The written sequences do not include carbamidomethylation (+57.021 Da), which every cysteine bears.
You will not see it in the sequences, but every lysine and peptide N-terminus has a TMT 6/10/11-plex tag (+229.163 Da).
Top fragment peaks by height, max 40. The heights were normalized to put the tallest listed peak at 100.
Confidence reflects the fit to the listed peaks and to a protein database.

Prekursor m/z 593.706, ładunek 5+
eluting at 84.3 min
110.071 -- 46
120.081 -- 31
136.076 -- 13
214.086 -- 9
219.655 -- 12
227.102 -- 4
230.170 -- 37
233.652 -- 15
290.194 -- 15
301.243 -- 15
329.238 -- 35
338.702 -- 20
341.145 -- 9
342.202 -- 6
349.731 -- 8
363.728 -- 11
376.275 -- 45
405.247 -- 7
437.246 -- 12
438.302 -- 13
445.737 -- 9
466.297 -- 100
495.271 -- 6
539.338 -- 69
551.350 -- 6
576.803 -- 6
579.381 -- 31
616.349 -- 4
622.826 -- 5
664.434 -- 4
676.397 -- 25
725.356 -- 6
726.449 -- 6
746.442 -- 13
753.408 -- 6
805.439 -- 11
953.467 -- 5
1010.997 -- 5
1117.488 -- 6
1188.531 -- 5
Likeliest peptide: VHLFM[Oxidation]AGGYDDRIPENVEHYK
Match confidence: confident
Bonds covered: 11 of 20 | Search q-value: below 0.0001 | Residues the ladder does not order: G7-I13, P14-V17
Explained peaks:
376.28 → y(1)
539.34 → y(2)
676.40 → y(3)
338.70 → y(3) 2+
805.44 → y(4)
622.83 → y(8) 2+
1011.00 → y(15) 2+
329.24 → b(1)
466.30 → b(2)
233.65 → b(2) 2+
579.38 → b(3)
290.19 → b(3) 2+
726.45 → b(4)
363.73 → b(4) 2+
437.25 → b(5) 2+
301.24 → a(1)
438.30 → a(2)
227.10 → int(PE)
341.15 → int(PEN)
110.07 → imm H
120.08 → imm F
136.08 → imm Y
230.17 → cleaved tag

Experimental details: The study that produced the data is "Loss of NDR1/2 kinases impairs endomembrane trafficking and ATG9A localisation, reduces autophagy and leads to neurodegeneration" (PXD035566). The sample was taken from Mus musculus. The study asks how loss of the kinases NDR1 and NDR2 in neurons affects brain proteostasis, endocytosis and autophagy. Hippocampi from five neuron-specific Ndr1/2 double knockout mice and five control littermates at postnatal day 20 were TMT 10-plex labelled and analysed for total proteome and phosphoproteome. Only two runs are deposited: one high-pH fraction of the total proteome acquired with two fragmentation methods. Experimental condition: strain: C57BL/6J background; material: hippocampus; time: postnatal day 20; extract: total proteome (phospho-enrichment flow-through), high-pH reversed-phase fraction; tmt mix: 5 control and 5 Ndr1/2 double knockout hippocampi; fraction: high-pH fraction 4. Proteins were digested with trypsin. Instrument used: Orbitrap Eclipse. Fragmentation used: HCD.